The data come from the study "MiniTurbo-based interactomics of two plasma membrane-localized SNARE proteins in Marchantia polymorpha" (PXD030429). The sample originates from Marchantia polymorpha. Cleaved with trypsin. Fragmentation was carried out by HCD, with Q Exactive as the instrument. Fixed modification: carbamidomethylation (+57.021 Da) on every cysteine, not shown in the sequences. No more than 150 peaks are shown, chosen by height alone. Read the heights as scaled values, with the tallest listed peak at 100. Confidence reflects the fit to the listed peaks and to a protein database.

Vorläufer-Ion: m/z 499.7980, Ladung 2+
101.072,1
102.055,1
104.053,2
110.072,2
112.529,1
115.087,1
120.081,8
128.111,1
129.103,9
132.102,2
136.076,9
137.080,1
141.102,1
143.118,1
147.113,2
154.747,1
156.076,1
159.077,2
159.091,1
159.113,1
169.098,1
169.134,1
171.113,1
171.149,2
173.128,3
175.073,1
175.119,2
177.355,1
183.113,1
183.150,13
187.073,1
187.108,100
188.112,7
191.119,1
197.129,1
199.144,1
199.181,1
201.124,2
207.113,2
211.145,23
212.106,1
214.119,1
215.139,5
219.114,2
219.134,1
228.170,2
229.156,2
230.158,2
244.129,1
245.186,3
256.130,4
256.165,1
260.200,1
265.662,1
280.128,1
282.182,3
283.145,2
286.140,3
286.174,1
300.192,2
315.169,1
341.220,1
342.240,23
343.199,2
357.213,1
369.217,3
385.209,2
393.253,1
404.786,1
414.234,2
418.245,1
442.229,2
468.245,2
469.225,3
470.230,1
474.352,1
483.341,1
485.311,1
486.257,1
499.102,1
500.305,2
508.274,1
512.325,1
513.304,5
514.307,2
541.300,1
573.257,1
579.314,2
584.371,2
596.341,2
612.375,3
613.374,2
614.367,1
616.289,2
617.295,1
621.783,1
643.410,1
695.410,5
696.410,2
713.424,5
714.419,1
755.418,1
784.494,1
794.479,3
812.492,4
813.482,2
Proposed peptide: VKDAVVTVPA (0.99)
PTMs: none
Chemical formula: C45H79N11O14
Mass error: +0.7 ppm
Matched intensity: 57%
Bonds covered: 7 of 9
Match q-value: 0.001
Observed mass: 997.581 Da
Peptide ends: one end was not made by the enzyme
Order taken from the database: V1-K2, P9-A10
Peak annotations:
143.118	int AV-CO
159.077	int DA-CO
169.098	y2-H2O+
169.134	int VP-CO
171.113	int AV
171.149	int VV-CO
173.128	int VT-CO
183.113	int VT-H2O
187.073	int DA
187.108	y2+
188.112	y2+ isotope
197.129	int VP
199.144	int VV
201.124	int VT
211.145	b2-NH3+
228.170	b2+
244.129	int KD
282.182	int VVT-H2O
286.140	int DAV
286.174	y3+
300.192	int VVT
315.169	int KDA
343.199	b3+
357.213	b7++
369.217	y4-H2O+
385.209	int DAVV
414.234	b4+
485.311	a5+
513.304	b5+
514.307	b5+ isotope
612.375	b6+
613.374	b6+ isotope
695.410	b7-H2O+
696.410	b7-H2O+ isotope
713.424	b7+
784.494	a8+
794.479	b8-H2O+
812.492	b8+